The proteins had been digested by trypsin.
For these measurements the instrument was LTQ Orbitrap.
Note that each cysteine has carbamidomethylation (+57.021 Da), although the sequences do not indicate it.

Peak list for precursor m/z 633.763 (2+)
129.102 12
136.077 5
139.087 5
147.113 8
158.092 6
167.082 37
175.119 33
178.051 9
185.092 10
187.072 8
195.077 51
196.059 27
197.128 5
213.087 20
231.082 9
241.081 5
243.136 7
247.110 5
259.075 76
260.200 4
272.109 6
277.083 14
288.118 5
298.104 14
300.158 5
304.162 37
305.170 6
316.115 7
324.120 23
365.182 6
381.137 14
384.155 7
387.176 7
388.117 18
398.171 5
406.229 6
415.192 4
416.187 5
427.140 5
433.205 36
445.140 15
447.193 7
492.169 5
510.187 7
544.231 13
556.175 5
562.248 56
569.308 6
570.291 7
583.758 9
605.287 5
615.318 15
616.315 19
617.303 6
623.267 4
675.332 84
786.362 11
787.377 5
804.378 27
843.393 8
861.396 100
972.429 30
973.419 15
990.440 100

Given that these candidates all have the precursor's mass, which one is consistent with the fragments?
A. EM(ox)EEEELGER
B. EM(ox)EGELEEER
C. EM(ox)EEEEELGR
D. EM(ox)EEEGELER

The answer is B. Matched b and y ions: 5 for A, 9 for B, 4 for C and 5 for D.

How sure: very high
Fragment matches: 861.396: y7, 990.440: y8, 675.332: y5, 259.075: b2-H2O, 562.248: y4, 304.162: y2, 433.205: y3, 175.119: y1, 972.429: y8-H2O, 804.378: y6, 213.087: b2-CH4SO, 388.117: b3-H2O, 973.419: y8-NH3, 445.140: b4-H2O, 298.104: EGE-H2O internal, 277.083: b2, 786.362: y6-H2O, 843.393: y7-H2O, 187.072: EG internal, 316.115: EGE internal, 243.136: EL internal, 158.092: y1-NH3, 300.158: GEL internal, 415.192: y3-H2O